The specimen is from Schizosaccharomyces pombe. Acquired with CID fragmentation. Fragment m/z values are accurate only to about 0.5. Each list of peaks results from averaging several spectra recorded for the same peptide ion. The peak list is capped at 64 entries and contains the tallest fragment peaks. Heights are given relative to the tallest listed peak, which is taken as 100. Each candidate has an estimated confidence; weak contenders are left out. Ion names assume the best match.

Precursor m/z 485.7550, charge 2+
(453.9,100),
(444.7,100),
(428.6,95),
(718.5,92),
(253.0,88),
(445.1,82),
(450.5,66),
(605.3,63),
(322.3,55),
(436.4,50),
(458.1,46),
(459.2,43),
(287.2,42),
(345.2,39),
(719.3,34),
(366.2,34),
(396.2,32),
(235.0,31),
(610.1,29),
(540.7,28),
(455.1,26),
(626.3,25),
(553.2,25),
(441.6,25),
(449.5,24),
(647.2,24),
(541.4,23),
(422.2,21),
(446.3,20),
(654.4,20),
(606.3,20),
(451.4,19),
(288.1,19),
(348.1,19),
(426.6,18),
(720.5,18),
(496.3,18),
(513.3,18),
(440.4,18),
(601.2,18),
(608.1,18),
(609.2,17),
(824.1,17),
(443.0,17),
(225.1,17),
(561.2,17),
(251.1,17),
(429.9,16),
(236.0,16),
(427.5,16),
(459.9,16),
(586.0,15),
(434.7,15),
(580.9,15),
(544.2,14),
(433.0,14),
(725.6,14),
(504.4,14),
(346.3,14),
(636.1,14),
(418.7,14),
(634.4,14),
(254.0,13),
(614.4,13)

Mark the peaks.
225.1 a2+; 235.0 b2-H2O+; 253.0 b2+; 345.2 y3+; 348.1 b3-H2O+; 366.2 b3+; 458.1 y4+; 513.3 b4+; 605.3 y5+; 606.3 y5+ isotope; 626.3 b5+; 718.5 y6+

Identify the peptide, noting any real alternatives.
{"DHLM[Oxidation]IPTK": 0.99}

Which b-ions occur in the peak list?
b2, b3, b4 and b5.

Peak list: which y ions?
y3, y4, y5 and y6.